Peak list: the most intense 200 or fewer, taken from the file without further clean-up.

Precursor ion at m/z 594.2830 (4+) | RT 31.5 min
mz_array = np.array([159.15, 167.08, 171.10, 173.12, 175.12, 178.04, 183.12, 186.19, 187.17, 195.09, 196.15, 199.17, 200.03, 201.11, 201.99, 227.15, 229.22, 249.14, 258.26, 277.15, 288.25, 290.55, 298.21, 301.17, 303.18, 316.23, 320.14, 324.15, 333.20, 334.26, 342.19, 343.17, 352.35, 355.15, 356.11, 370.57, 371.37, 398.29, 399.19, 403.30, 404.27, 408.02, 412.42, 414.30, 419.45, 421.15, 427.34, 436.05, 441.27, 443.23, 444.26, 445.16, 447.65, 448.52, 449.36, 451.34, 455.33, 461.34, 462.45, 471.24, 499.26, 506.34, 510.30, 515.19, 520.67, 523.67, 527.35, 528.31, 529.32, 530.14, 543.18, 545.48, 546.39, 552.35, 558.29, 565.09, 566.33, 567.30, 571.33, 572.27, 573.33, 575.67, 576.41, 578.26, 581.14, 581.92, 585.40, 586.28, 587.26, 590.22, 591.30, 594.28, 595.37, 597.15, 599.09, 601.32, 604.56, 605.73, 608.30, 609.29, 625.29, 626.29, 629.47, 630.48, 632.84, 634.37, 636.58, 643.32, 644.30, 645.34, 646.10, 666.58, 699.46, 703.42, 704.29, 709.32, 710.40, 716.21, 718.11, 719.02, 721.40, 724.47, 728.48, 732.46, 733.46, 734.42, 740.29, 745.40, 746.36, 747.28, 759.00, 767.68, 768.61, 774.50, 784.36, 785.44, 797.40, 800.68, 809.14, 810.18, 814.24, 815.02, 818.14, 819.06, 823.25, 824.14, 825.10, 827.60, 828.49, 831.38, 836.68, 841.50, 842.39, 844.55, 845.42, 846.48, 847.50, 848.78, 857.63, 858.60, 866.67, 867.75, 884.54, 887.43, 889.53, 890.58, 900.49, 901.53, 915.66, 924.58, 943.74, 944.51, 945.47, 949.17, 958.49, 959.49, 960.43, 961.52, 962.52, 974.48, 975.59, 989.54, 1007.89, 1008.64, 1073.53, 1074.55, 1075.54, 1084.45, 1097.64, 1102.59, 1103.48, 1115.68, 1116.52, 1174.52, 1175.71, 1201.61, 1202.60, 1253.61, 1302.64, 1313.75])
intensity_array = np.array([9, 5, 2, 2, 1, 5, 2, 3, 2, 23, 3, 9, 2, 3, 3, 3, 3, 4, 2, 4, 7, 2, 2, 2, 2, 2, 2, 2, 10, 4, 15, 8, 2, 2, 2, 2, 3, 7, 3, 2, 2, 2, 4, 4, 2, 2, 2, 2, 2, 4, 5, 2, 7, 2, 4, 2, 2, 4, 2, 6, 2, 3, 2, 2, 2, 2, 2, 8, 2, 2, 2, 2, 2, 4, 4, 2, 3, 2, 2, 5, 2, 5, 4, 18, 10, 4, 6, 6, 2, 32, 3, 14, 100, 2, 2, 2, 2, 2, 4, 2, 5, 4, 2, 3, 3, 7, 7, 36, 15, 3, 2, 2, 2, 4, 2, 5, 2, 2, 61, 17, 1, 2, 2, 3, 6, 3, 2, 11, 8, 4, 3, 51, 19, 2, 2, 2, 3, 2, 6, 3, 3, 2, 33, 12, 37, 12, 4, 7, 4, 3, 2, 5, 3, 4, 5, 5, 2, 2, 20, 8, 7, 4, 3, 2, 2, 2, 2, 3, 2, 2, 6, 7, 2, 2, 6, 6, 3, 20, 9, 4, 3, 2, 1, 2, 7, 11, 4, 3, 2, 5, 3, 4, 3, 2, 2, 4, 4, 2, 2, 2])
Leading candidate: GHFEGDPTVYRPEGELEQWK (0.99)
Modifications: none
Chemical formula: C107H152N28O34
Theoretical neutral mass: 2373.1026 Da
Mass error: +0.1 ppm
Intensity explained: 39%
Measured neutral mass: 2373.103 Da
Residues whose order the peaks leave open: G1-H2, R11-E13, G14-E15, W19-K20
Peaks accounted for: 333.20 is y2, 461.34 is y3, 590.22 is y4, 703.42 is y5, 889.53 is y7, 636.58 is y10++, 718.11 is y11++, 767.68 is y12++, 818.14 is y13++, 866.67 is y14++, 578.26 is y14+++, 195.09 is b2, 342.19 is b3, 471.24 is b4, 528.31 is b5, 643.32 is b6, 740.29 is b7, 841.50 is b8, 444.26 is y3-NH3, 809.14 is y13-H2O++, 857.63 is y14-H2O++, 625.29 is b6-H2O, 823.25 is b8-H2O, 827.60 is b15-H2O++, 159.15 is imm W, 445.16 is y3-NH3 isotope, 529.32 is b5 isotope, 591.30 is y4 isotope, 644.30 is b6 isotope, 824.14 is b8-H2O isotope, 842.39 is b8 isotope

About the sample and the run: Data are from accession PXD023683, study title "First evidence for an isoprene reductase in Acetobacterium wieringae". The proteins had been digested by trypsin. Spectra from Orbitrap Fusion Lumos, fragmentation method HCD. The fragment scans are low resolution (about ±0.5 m/z).